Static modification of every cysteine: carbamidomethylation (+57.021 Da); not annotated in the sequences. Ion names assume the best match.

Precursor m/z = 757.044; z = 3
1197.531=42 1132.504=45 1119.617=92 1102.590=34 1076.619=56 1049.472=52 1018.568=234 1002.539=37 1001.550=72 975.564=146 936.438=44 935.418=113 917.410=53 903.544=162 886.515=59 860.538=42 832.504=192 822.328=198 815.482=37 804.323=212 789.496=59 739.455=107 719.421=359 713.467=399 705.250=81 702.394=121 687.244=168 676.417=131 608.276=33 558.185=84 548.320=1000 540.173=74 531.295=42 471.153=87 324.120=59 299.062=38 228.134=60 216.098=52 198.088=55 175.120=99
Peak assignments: y1 +R (175.120), y4 +PYL (548.320), y5 +K(+43.01) (719.421), y6 +L (832.504), y7 +A (903.544), y8 +D (1018.568), y9 +T (1119.617), b7 (822.328), b8 +I (935.418), b9 +N (1049.472), y4-NH3 (531.295), y5-NH3 (702.394), y6-NH3 (815.482), y7-NH3 (886.515), y8-NH3 (1001.550), y9-NH3 (1102.590), b3-H2O (324.120), b4-H2O (471.153), b5-H2O (558.185), b6-H2O (705.250), b7-H2O (804.323), b8-H2O (917.410), b10-H2O (1132.504), internal NT-H2O (198.088), internal NT (216.098), internal IN (228.134)
Assignment: EPDM(+15.99)SFVINTTDALK(+43.01)PYLR (prob. 90%)
Modified residues: oxidation on M4 and carbamylation on K15
Calculated mass: 2268.1096 Da
Intensity explained: 73%
Bonds covered: 10 of 18
Order taken from the database: E1-V7, P16-L18

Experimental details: The sample under study is from Pseudomonas aeruginosa BWHPSA046. The sample: strain: PAO1; material: total cell lysate; extract: streptavidin enrichment of desthiobiotin-clicked proteins. The digesting enzyme was trypsin. Tandem mass spectra were obtained on Q Exactive Plus. Multiply charged fragments may be listed at their singly charged m/z, since the data were charge-deconvoluted.